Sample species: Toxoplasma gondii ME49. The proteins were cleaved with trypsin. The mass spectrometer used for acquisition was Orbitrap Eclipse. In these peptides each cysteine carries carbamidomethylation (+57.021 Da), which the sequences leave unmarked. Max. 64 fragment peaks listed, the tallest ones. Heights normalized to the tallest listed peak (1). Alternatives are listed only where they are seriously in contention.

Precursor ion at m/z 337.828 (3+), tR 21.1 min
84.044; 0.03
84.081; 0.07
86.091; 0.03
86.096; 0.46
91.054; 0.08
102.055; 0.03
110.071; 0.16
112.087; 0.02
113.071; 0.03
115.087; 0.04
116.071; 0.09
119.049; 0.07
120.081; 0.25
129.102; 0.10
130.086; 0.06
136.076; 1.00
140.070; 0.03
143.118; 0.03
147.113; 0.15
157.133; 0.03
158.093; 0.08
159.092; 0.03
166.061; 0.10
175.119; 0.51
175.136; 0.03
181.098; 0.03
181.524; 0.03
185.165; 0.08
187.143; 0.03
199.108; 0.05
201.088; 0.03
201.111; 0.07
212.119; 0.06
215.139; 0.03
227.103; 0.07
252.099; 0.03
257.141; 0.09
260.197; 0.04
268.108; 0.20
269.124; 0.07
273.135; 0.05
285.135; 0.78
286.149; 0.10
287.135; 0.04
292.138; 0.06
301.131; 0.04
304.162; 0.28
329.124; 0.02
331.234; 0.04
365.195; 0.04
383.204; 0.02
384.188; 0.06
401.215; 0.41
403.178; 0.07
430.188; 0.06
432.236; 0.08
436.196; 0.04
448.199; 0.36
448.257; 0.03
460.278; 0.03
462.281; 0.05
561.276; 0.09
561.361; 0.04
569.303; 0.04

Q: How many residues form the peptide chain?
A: The peptide has 7 residues.

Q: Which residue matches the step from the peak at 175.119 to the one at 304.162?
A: For a gap of 129.043, the match is glutamate (E), with residue mass 129.043.

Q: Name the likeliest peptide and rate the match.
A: FHYYPER (prob. 99%)

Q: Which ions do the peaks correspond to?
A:
84.044  imm E-H2O
102.055  imm E
110.071  imm H
112.087  imm R-NH3
120.081  imm F
136.076  imm Y
158.093  y1-NH3
175.119  y1
199.108  int(PE-CO)
201.111  y3(2+)
227.103  int(PE)
257.141  a2
273.135  int(HY-CO)
285.135  b2
286.149  y2-H2O
287.135  y2-NH3
301.131  int(HY)
304.162  y2
383.204  y3-H2O
384.188  y3-NH3
401.215  y3
430.188  b3-H2O
448.199  b3